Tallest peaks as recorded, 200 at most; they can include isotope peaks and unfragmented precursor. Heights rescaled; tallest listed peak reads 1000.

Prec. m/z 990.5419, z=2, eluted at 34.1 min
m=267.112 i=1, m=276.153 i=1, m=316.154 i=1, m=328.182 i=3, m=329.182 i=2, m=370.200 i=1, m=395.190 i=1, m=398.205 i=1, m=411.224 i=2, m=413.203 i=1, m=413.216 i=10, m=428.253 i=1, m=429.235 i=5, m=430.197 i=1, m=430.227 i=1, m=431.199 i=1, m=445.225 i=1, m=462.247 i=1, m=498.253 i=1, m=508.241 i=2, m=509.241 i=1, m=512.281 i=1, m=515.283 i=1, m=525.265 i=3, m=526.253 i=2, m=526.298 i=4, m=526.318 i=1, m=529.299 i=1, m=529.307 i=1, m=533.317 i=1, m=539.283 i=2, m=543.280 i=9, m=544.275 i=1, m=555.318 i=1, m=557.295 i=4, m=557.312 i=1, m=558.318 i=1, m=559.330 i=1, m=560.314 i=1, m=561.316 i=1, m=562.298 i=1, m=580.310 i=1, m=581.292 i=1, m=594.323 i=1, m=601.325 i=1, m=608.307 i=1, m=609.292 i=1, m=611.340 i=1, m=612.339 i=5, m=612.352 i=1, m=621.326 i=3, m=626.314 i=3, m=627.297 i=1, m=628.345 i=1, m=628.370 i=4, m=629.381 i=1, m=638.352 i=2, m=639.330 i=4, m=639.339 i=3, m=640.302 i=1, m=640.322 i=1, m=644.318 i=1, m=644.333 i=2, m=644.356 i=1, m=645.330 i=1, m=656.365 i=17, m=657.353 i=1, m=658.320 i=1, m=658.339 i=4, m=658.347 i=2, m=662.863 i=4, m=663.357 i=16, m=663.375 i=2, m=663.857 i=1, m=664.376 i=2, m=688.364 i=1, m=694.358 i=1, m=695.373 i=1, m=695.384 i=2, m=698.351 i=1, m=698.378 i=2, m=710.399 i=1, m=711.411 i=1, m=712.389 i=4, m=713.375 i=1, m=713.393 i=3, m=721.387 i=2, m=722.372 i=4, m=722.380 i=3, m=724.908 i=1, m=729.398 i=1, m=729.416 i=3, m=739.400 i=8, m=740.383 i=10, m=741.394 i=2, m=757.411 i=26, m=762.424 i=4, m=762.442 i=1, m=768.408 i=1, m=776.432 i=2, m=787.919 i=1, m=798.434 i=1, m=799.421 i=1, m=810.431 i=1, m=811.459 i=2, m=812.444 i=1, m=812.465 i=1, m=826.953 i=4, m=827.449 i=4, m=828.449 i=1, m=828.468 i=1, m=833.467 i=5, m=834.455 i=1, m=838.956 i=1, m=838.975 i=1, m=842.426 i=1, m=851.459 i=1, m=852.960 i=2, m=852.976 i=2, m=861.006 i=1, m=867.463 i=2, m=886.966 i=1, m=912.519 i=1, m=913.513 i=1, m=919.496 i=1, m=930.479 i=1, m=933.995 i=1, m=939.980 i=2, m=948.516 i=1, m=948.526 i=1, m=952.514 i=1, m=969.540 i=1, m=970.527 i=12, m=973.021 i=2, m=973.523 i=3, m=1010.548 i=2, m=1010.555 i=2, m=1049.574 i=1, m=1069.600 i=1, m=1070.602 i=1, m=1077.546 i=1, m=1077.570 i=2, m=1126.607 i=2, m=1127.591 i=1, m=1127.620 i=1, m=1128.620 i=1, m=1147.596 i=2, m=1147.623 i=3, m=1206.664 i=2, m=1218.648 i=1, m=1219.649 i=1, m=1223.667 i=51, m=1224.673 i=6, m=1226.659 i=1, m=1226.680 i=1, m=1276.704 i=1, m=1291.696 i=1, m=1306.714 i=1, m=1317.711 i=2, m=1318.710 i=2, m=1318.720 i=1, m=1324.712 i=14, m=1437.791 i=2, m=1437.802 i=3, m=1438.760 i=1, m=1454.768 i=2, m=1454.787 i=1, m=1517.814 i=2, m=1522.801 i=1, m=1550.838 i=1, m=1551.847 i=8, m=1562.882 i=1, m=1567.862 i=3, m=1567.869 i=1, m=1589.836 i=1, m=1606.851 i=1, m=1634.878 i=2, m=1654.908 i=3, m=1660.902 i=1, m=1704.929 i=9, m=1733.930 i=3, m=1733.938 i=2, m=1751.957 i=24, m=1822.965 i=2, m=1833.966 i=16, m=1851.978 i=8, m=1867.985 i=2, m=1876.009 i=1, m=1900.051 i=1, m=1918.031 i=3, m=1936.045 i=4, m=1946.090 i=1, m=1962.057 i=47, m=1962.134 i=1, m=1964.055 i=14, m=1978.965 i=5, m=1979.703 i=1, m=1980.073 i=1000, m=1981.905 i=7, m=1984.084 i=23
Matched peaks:
  276.153 y2
  328.182 b3
  411.224 b4-H2O
  413.216 y3
  429.235 b4
  515.283 a5
  525.265 b5-H2O
  526.253 b5-NH3
  526.298 y4
  543.280 b5
  601.325 b12-NH3++
  612.339 y11++
  628.370 a6
  638.352 b6-H2O
  639.339 b6-NH3
  656.365 b6
  662.863 y12++
  663.357 y5
  710.399 y13-H2O++
  729.416 a7
  739.400 b7-H2O
  740.383 b7-NH3
  757.411 b7
  762.424 y6
  776.432 y14++
  826.953 y15++
  827.449 y15++ iso1
  833.467 y7
  852.960 b16++
  933.995 y17++
  952.514 y8-H2O
  970.527 y8
  1010.555 b10
  1069.600 y9
  1070.602 y9 iso1
  1126.607 y10
  1127.620 y10 iso1
  1128.620 y10 iso2
  1147.623 b11
  1218.648 b12
  1219.649 b12 iso1
  1223.667 y11
  1224.673 y11 iso1
  1306.714 y12-H2O
  1317.711 b13
  1318.710 b13 iso1
  1318.720 b13 iso1
  1324.712 y12
  1437.802 y13
  1454.787 b14
  1550.838 b15-NH3
  1551.847 y14
  1567.862 b15
  1634.878 y15-H2O
  1704.929 b16
  1733.938 y16-H2O
  1751.957 y16
  1833.966 b17
  1980.073 precursor
Hits:
  LDVTNLTPGVHAVHIHEK, probability 0.90
PTMs: none | Chemical formula: C88H142N26O26 | Calculated monoisotopic mass: 1979.0589 Da | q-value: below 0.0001 | Neutral mass: 1979.069 Da

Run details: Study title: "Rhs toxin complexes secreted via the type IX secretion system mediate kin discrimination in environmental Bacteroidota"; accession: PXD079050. organism=Chryseobacterium nematophagum. Conditions of this sample: material: culture supernatant (secreted proteins); time: overnight culture; extract: TCA precipitation. Enzyme: trypsin. Tandem mass spectra were obtained on timsTOF HT.